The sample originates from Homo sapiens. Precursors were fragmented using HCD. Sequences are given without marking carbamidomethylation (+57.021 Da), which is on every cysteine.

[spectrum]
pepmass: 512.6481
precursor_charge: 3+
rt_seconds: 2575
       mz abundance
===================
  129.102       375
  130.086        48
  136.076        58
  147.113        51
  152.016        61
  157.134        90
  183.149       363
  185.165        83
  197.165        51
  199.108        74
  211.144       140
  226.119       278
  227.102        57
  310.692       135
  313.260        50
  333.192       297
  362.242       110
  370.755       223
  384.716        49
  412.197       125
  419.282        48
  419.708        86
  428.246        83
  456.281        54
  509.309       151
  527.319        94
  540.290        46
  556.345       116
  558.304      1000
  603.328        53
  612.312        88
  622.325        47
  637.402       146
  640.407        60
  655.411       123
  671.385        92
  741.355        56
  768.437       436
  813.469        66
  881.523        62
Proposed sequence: SRRRVIPLPQWK
Match probability: 99%
Alternative assignments: none
Modifications: none
Chemical formula: C70H118N24O15
Calculated monoisotopic mass: 1534.9208 Da
Error: +1.1 ppm
Share of listed intensity explained: 66%
Source protein: SAGA-associated factor 29 (SGF29, Q96ES7)
Location: 206-217
Species: Homo sapiens
Stretches of unproven order: S1-R4, P9-Q10
Annotated peaks: y1-18 (129.102); y1-17 (130.086); y1 (147.113); int IP-28 (183.149); int IP (211.144); int PQ (226.119); y2 (333.192); int PQW (412.197); y4-18 (540.290); b4 (556.345); y4 (558.304); b5-18 (637.402); b5 (655.411); y5 (671.385); y6 (768.437); y7 (881.523)